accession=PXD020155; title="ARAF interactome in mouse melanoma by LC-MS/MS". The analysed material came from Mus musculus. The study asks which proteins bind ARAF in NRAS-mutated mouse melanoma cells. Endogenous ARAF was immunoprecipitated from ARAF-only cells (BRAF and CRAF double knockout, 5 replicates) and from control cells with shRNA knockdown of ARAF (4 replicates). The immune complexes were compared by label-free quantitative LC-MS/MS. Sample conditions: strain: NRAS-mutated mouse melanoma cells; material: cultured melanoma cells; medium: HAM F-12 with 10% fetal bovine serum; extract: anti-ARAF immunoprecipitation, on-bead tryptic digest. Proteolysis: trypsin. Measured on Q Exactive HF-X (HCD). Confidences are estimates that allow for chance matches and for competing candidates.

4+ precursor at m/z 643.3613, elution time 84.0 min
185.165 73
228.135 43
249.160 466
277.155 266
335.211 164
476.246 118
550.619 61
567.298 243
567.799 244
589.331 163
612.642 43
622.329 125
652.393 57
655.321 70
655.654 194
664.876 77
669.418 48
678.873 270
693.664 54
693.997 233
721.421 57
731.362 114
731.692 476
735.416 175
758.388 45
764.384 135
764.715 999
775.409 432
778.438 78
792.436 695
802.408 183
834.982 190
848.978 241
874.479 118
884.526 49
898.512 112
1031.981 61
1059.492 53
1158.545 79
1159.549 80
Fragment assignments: 476.246 is y4, 589.331 is y5, 775.409 is y6, 874.479 is y7, 622.329 is b11(2+), 678.873 is b12(2+), 735.416 is b13(2+), 792.436 is b14(2+), 848.978 is b15(2+), 898.512 is b16(2+), 758.388 is y6-NH3
Top hit: RGLLSRYNPEGLLNLVWLNNTK (fairly confident)
PTMs: none | Explained intensity: 34% | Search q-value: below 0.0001 | Residues whose order the peaks leave open: R1-G11, N19-K22